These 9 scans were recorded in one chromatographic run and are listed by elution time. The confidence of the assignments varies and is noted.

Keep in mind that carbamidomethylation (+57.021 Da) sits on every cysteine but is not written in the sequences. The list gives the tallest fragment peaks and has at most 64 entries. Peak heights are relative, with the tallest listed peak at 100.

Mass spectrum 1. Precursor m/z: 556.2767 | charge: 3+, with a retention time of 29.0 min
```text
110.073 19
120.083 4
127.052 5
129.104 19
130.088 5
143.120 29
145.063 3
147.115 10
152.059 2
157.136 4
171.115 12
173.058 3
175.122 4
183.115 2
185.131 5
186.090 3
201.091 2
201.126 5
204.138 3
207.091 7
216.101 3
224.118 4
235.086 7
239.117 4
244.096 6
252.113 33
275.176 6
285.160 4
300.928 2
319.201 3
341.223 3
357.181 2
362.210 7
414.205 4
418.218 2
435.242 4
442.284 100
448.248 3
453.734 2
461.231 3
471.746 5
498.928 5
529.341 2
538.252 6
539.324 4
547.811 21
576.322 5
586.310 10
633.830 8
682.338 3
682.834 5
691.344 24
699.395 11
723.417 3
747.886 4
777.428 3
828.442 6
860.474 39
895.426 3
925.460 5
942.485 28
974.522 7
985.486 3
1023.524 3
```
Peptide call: GDIN[+0.9840]DKANDFKETAK
How sure: 99%
Modified residues: deamidation on N4
Theoretical neutral mass: 1665.7846 Da
Mass error: +14.2 ppm
Bond coverage: 8 of 14
Fragment assignments:
120.08: Imm-F
129.10: y1-H2O
130.09: y1-NH3
145.06: a2
147.12: y1
173.06: b2
201.13: y2-NH3
319.20: y3
362.21: y6²⁺
448.25: y4
461.23: y12³⁺
498.93: y13³⁺
633.83: y11²⁺
682.34: y12-H2O²⁺
682.83: y12-NH3²⁺
691.34: y12²⁺
723.42: y6
747.89: y13²⁺
1023.52: y9

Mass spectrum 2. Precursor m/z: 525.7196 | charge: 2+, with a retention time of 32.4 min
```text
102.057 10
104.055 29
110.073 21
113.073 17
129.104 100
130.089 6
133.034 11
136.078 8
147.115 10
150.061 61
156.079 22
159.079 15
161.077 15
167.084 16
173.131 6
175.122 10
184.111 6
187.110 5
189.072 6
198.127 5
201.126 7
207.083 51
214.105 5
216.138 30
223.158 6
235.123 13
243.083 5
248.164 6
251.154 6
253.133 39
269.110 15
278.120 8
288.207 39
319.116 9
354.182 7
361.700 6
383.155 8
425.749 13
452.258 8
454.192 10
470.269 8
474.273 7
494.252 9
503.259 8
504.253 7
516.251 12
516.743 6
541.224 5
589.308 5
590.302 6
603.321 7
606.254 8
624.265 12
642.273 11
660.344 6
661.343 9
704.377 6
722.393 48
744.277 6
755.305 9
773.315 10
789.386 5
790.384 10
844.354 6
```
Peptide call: MHNASTMAGM
How sure: 99%
Modified residues: none
Theoretical neutral mass: 1049.4093 Da
Mass error: +14.6 ppm
Bond coverage: 8 of 9
Fragment assignments:
104.06: Imm-M
110.07: Imm-H
150.06: y1
189.07: y2-H2O
207.08: y2
269.11: b2
278.12: y3
383.16: b3
454.19: b4
541.22: b5
624.27: b6-H2O
642.27: b6
755.31: b7-H2O
773.32: b7
844.35: b8

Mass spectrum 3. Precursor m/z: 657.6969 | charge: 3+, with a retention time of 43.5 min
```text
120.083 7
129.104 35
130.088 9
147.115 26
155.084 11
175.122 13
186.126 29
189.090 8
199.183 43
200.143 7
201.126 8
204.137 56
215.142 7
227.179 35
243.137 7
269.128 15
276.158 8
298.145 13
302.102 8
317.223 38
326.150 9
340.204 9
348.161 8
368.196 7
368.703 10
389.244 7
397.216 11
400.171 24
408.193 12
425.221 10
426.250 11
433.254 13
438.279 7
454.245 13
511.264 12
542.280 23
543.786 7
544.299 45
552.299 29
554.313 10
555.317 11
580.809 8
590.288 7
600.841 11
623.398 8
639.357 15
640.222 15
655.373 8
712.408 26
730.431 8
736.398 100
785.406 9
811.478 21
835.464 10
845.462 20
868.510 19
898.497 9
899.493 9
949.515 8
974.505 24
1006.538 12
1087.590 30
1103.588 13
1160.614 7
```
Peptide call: STGKPALGVGPGNVPSYIEK
How sure: 99%
Modified residues: none
Theoretical neutral mass: 1970.0473 Da
Mass error: +10.9 ppm
Bond coverage: 11 of 19
Fragment assignments:
129.10: y1-H2O
130.09: y1-NH3
147.12: y1
189.09: b2
269.13: PGN internal
276.16: y2
326.15: GPGN internal
348.16: PSY internal
368.20: PGNV internal
368.70: y6²⁺
389.24: y3
438.28: PALGV internal
543.79: y10-NH3²⁺
552.30: y10²⁺
580.81: y11²⁺
590.29: PSYIE internal
712.41: b8
736.40: y6
811.48: b9
835.46: y7
868.51: b10
949.52: y8
1006.54: y9
1103.59: y10
1160.61: y11

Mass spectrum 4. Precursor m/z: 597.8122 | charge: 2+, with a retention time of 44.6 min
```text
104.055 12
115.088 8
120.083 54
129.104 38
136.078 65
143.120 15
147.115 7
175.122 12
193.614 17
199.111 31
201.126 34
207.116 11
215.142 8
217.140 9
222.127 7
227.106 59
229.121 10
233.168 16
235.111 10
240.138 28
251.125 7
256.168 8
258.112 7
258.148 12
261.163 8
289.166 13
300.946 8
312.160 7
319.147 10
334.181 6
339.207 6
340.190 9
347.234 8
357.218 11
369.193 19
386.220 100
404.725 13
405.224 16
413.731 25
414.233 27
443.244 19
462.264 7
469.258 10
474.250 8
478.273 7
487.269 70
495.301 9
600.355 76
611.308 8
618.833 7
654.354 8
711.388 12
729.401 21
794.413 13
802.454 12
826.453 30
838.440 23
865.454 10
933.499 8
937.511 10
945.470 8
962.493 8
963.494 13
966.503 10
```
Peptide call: DLTAANFN[+0.9840]SLK
How sure: 80%
Other contenders: DLTAAN[+0.9840]FNSLK, 5%
Localization is not certain.
From protein: Lipoprotein (CKN69_07230, A0A7Z8CYJ7)
Protein positions: 167-177
Species: Carnobacterium divergens
Fragment assignments for the leading candidate:
120.08: Imm-F
129.10: y1-H2O
147.12: y1
201.13: a2
229.12: b2
312.16: b3-H2O
347.23: y3
462.26: y4
794.41: y7
865.45: y8
966.50: y9

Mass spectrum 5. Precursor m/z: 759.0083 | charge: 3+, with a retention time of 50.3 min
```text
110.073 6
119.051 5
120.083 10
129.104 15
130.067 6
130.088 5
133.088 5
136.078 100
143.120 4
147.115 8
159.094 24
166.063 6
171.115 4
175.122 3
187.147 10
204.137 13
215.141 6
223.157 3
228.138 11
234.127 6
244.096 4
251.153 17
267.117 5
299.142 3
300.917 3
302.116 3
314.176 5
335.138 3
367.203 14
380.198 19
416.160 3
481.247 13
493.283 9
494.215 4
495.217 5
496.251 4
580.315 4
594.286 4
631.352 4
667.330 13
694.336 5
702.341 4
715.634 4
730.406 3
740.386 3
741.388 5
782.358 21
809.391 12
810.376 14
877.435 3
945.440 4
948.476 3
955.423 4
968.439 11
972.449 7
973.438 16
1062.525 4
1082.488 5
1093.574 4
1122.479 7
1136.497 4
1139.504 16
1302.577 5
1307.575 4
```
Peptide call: IHEISN[+0.9840]DYYGNWDWNYGK
How sure: 95%
Modified residues: deamidation on N6
Theoretical neutral mass: 2273.9654 Da
Mass error: +16.5 ppm
Bond coverage: 15 of 17
Fragment assignments:
110.07: Imm-H
129.10: y1-H2O
130.09: y1-NH3
136.08: Imm-Y
147.12: y1
159.09: Imm-W
204.14: y2
223.16: a2
251.15: b2
302.12: WD internal
335.14: YGN internal
367.20: y3
380.20: b3
416.16: NWD internal
481.25: y4
493.28: b4
580.32: b5
667.33: y5
782.36: y6
810.38: b7
945.44: a8
955.42: b8-H2O
968.44: y7
973.44: b8
1082.49: y8
1122.48: y9-NH3
1136.50: b9
1139.50: y9
1302.58: y10
1307.58: b11

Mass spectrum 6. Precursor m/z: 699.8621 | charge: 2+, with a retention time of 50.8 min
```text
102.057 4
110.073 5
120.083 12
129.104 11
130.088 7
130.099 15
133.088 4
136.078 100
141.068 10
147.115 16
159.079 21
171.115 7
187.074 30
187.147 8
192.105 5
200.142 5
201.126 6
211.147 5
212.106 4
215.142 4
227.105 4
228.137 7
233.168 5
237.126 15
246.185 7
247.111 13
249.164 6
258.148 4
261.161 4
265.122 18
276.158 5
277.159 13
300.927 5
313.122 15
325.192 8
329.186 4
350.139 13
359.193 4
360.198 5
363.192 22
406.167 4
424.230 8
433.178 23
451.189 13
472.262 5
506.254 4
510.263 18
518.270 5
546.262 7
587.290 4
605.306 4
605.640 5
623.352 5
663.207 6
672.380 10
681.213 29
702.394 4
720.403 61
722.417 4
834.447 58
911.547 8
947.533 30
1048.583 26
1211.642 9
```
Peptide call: GEYTLNPLFSEK at M+1
How sure: 99%
Modified residues: none
Theoretical neutral mass: 1396.6874 Da
Bond coverage: 10 of 11
From protein: Mga helix-turn-helix domain-containing protein (CKN69_00655, A0A7Z8G5R8)
Protein positions: 86-97
Species: Carnobacterium divergens
Fragment assignments:
102.06: Imm-E
120.08: Imm-F
129.10: y1-H2O
130.09: y1-NH3
136.08: Imm-Y
147.12: y1
159.08: a2
187.07: b2
187.15: TL-CO internal
200.14: LN-CO internal
211.15: PL internal
212.11: NP internal
215.14: TL internal
228.14: LN internal
233.17: LF-CO internal
237.13: YT-CO internal
247.11: YT-H2O internal
258.15: y2-H2O
261.16: LF internal
265.12: YT internal
276.16: y2
325.19: LNP internal
329.19: TLN internal
350.14: b3
363.19: y3
433.18: b4-H2O
451.19: b4
472.26: NPLF internal
510.26: y4
546.26: b5-H2O
623.35: y5
702.39: y6-H2O
720.40: y6
834.45: y7
947.53: y8
1048.58: y9
1211.64: y10

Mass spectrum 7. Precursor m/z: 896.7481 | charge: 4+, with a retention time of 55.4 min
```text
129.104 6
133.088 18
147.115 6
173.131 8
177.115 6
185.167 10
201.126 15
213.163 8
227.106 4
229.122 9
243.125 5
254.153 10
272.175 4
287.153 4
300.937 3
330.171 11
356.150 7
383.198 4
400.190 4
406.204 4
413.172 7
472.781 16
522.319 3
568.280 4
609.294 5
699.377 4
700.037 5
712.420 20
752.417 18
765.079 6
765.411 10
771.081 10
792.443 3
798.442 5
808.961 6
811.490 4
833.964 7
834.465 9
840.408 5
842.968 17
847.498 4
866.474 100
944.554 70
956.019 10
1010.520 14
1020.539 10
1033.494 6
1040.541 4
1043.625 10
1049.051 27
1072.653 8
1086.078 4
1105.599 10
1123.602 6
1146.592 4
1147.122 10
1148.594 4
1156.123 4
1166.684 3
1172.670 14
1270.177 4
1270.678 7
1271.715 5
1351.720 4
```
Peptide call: KLVLNVGYSHPVEFTPEEGITVEVPSNTSVIVK at M+2
How sure: 90%
Modified residues: none
Theoretical neutral mass: 3580.9029 Da
Bond coverage: 12 of 32
From protein: Large ribosomal subunit protein uL6 (rplF, A0A2R7ZUG4)
Protein positions: 102-134
Species: Carnobacterium divergens
Fragment assignments:
129.10: y1-H2O
147.12: y1
330.17: TVE internal
356.15: PEE internal
400.19: PSNT internal
413.17: PEEG internal
472.78: y9²⁺
522.32: y10²⁺
771.08: b21³⁺
792.44: b14²⁺
833.96: b15-H2O²⁺
834.47: b15-H2O²⁺ M+1
842.97: b15²⁺
847.50: y8
944.55: y9
956.02: b17²⁺
1020.54: b18²⁺
1040.54: b19-NH3²⁺
1043.63: y10
1049.05: b19²⁺
1105.60: b20²⁺
1147.12: b21-H2O²⁺
1156.12: b21²⁺
1172.67: y11
1270.18: b23²⁺
1270.68: b23²⁺ M+1

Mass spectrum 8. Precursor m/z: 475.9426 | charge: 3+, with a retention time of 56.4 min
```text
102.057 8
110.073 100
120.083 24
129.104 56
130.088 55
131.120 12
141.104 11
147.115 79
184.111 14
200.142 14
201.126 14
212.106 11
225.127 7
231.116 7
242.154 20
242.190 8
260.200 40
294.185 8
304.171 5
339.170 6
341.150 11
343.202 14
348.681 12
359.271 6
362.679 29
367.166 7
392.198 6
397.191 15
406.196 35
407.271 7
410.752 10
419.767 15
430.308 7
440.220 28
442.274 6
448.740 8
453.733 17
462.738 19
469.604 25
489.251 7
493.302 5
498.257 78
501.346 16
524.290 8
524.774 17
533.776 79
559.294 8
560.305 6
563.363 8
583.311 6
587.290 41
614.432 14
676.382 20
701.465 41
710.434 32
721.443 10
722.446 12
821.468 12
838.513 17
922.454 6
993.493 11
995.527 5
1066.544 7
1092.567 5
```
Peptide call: VEPNHLISQFLK at M+1
How sure: 55%
Fragment assignments:
102.06: Imm-E
110.07: Imm-H
120.08: Imm-F
129.10: y1-H2O
130.09: y1-NH3
147.12: y1
201.13: a2
242.19: y2-H2O
260.20: y2
341.15: EPN internal
407.27: y3
440.22: b4
442.27: LISQ internal
469.60: parent-H2O³⁺
493.30: y8²⁺
583.31: b10²⁺

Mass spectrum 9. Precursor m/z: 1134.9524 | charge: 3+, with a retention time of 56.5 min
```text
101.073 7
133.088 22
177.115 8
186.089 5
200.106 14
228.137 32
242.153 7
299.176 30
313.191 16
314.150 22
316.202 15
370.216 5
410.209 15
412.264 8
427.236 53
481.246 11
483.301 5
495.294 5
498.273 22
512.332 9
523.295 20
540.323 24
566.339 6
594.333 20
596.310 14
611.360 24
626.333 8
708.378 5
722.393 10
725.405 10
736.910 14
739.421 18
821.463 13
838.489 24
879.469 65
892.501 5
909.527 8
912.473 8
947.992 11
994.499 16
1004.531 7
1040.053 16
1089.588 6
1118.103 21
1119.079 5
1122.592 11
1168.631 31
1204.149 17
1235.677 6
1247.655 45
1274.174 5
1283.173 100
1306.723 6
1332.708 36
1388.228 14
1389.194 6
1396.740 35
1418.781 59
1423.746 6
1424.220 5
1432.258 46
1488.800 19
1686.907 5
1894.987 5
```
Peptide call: unidentified

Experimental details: Digestion was done with trypsin. Precursors were fragmented using HCD; instrument: Q Exactive HF-X.